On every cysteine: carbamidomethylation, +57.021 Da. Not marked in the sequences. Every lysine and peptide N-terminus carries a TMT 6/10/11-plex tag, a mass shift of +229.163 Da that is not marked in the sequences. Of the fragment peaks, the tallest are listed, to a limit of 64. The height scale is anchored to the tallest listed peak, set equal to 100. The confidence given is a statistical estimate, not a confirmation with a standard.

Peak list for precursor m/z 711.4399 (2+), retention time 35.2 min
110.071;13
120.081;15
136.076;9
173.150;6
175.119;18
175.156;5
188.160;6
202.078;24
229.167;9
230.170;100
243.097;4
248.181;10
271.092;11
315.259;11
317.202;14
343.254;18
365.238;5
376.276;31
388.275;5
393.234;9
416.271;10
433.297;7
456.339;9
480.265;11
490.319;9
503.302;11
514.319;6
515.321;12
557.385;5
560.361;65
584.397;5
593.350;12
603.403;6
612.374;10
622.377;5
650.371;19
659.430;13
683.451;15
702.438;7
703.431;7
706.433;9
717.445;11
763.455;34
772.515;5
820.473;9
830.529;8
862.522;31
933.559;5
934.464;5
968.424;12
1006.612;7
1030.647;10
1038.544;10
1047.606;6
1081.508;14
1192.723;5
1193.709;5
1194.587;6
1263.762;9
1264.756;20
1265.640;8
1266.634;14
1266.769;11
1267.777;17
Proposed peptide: SVSFLVPSK
Est. probability: 99%
Other possibilities: none found
Mods: only the fixed ones
Molecular formula: C61[13C]8H114N12[15N]2O17
Theoretical neutral mass: 1420.8695 Da
Precursor error: -3.0 ppm
Measured neutral mass: 1420.865 Da
Fragment matches: 230.170: cleaved tag, 560.361: y3, 763.455: b5, 376.276: y1, 862.522: b6, 650.371: b4, 120.081: imm. F, 317.202: b1, 659.430: y4, 503.302: b3, 416.271: b2, 1006.612: y7, 702.438: p-H2O 2+, 772.515: y5, 622.377: a4, 388.275: a2

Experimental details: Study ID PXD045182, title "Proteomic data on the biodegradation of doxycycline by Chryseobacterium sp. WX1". Source species: Chryseobacterium sp. P567. Sample conditions: strain: WX1; material: cells; time: 24 h; medium: doxycycline degradation medium. Digestion protease: trypsin. The measurements used Orbitrap Exploris 480 as the mass spectrometer and HCD for fragmentation.